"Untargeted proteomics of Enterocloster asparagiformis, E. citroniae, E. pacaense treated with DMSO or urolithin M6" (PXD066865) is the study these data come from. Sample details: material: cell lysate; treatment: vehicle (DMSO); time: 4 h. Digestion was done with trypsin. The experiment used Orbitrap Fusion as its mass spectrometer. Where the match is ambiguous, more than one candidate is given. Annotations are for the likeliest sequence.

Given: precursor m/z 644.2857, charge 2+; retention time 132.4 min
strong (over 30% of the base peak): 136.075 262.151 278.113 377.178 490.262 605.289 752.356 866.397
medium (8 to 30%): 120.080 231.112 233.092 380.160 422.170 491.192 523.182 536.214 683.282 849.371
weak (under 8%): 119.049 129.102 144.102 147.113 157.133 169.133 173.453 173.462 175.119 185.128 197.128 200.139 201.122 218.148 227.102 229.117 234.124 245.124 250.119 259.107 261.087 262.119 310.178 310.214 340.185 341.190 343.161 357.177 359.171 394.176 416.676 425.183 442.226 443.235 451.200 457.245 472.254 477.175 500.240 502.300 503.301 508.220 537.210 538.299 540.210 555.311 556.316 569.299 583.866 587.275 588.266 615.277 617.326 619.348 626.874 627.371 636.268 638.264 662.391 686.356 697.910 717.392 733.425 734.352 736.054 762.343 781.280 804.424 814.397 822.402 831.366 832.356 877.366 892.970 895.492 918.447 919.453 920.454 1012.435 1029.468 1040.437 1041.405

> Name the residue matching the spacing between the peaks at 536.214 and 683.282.
A gap of 147.068 fits phenylalanine (F), residue mass 147.068.

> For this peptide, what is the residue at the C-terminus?
Arginine, written R.

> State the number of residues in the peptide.
10 residues long.

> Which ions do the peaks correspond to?
120.080 -> immonium F | 136.075 -> immonium Y | 175.119 -> y1 | 201.122 -> int(DI-CO) | 229.117 -> int(DI) | 231.112 -> a2 | 234.124 -> int(NF-CO) | 245.124 -> y2-NH3 | 250.119 -> int(YN-CO) | 259.107 -> b2 | 262.119 -> int(NF) | 262.151 -> y2 | 278.113 -> int(YN) | 359.171 -> y3-H2O | 377.178 -> y3 | 394.176 -> a3 | 422.170 -> b3 | 425.183 -> int(FYN) | 472.254 -> y4-H2O | 490.262 -> y4 | 508.220 -> a4 | 536.214 -> b4 | 540.210 -> int(YNFD) | 587.275 -> y5-H2O | 588.266 -> y5-NH3 | 605.289 -> y5 | 683.282 -> b5 | 734.352 -> y6-H2O | 752.356 -> y6 | 781.280 -> b6-NH3 | 849.371 -> y7-NH3 | 866.397 -> y7 | 1012.435 -> y8-NH3 | 1029.468 -> y8

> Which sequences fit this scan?
(pyro)-QFYNFDIDSR (0.99)

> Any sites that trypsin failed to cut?
There are none.

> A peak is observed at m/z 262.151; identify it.
m/z 262.151 represents y2, namely the last 2 residues (SR), charge 1+.

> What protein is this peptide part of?
Flavorubredoxin (ABID13_000168, A0A3E2VFB8, Enterocloster citroniae), residues 113 to 122; it is shared, with other genes numbering 1.

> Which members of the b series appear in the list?
b2, b3, b4 and b5.